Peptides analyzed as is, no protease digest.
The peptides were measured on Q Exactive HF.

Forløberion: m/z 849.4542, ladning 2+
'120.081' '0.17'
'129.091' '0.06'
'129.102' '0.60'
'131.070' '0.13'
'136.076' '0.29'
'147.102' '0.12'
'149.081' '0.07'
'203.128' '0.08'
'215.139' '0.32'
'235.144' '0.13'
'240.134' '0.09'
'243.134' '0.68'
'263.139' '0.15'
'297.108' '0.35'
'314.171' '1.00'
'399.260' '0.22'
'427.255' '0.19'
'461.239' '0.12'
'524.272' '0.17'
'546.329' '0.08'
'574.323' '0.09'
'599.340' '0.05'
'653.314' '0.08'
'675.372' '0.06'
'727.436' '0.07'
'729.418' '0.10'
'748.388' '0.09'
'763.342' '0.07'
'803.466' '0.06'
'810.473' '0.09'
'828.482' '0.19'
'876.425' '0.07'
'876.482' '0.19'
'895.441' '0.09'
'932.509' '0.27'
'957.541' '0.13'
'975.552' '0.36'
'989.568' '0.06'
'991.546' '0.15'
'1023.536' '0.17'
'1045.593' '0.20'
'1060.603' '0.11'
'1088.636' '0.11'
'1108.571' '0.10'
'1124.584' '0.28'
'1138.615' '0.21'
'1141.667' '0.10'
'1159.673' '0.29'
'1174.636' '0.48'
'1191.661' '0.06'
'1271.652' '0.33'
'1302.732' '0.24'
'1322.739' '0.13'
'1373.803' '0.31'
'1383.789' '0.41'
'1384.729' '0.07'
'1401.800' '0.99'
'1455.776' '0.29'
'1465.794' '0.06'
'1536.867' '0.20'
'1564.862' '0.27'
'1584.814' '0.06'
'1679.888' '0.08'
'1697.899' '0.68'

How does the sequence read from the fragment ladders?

Precursor: m/z 849.4542; charge: 2+; neutral mass: 1696.894 Da.

y ladder from the C-terminus, baseline water + proton = 19.018:
y2 297.108: +278.090 = maybe D + Y, or F + M, or M + M(+15.99); order not shown
y4 524.272: +227.164 = maybe K + V; order not shown
y5 653.314: +129.042 = E
y7 895.441: +242.127 = maybe E + L/I, or K + N; order not shown
y8 1023.536: +128.095 = K
y9 1124.584: +101.048 = T
y10 1271.652: +147.068 = F
y11 1384.729: +113.077 = L/I
y12 1455.776: +71.047 = A
y13 1584.814: +129.038 = E
Delta mass, final y ion to intact peptide (MH+): 113.09 = L/I

b ions in order from the N-terminus, measured from a proton (1.007):
b2 243.134: +242.127 = maybe E + L/I, or K + N; order not shown
b3 314.171: +71.037 = A
b4 427.255: +113.084 = L/I
b5 574.323: +147.068 = F
b6 675.372: +101.049 = T
b7 803.466: +128.094 = K
b8 932.509: +129.043 = E
b9 1045.593: +113.084 = L/I
b10 1174.636: +129.043 = E
b11 1302.732: +128.096 = K
b12 1401.800: +99.068 = V
b13 1564.862: +163.062 = Y
Gap between the last b ion and the whole peptide (MH+, less water): 115.03 = D

The matched peptide is LEALFTKELEKVYD, calculated mass 1696.892 Da. The ladders do not distinguish L from I.

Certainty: secure
Fragment matches: 120.081 (imm. F), 136.076 (imm. Y), 215.139 (a2), 235.144 (int(VY-CO)), 243.134 (b2), 263.139 (int(VY)), 297.108 (y2), 314.171 (b3), 399.260 (a4), 427.255 (b4), 461.239 (int(EALF)), 524.272 (y4), 546.329 (a5), 574.323 (b5), 653.314 (y5), 675.372 (b6), 748.388 (y6-H2O), 803.466 (b7), 895.441 (y7), 932.509 (b8), 1023.536 (y8), 1045.593 (b9), 1124.584 (y9), 1174.636 (b10), 1271.652 (y10), 1302.732 (b11), 1373.803 (a12), 1383.789 (b12-H2O), 1384.729 (y11), 1401.800 (b12), 1455.776 (y12), 1536.867 (a13), 1564.862 (b13), 1584.814 (y13), 1697.899 (precursor)